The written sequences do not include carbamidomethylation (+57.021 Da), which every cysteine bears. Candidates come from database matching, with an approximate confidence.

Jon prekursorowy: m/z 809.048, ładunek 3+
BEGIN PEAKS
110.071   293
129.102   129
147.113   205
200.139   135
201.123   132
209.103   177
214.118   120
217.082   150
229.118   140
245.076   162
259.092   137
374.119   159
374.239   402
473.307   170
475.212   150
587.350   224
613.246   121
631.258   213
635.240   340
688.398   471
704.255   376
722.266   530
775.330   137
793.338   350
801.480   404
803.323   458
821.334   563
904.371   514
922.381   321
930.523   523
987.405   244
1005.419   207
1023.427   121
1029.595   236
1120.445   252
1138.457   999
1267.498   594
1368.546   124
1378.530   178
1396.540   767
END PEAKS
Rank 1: HAEHCSVTTDEEVELTNVNIK
Est. probability: 99%
Mods: only the fixed ones | Elemental formula: C100H161N29O39S | Share of listed intensity explained: 92% | Cleavages seen: 16 of 20 | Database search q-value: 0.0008 | Protein match: E3 ubiquitin-protein ligase (LOC118264759, A0A2H1VK71) | Species: Spodoptera frugiperda | Precursor neutral mass: 2424.122 Da
Peaks accounted for:
mz,ion
147.113,y1
374.239,y3
473.307,y4
587.350,y5
688.398,y6
801.480,y7
930.523,y8
1029.595,y9
209.103,b2
635.240,b5
722.266,b6
821.334,b7
922.381,b8
1023.427,b9
1138.457,b10
1267.498,b11
1396.540,b12
129.102,y1-H2O
704.255,b6-H2O
803.323,b7-H2O
904.371,b8-H2O
1005.419,b9-H2O
1120.445,b10-H2O
1378.530,b12-H2O
793.338,a7
1368.546,a12
201.123,int. VT
214.118,int. NV
217.082,int. TD
229.118,int. EV
245.076,int. DE
259.092,int. EE
374.119,int. DEE
110.071,imm H

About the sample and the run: Organisms in this study: Spodoptera frugiperda and Trichoplusia ni. Sample conditions: strain: Sf21; material: cells; extract: tryptic peptides, high pH reversed-phase prefractionated; method: MaxQuant Andromeda peak list, HCD FTMS. Peptides were generated by digestion with trypsin. Multiply charged fragments may be listed at their singly charged m/z, since the data were charge-deconvoluted.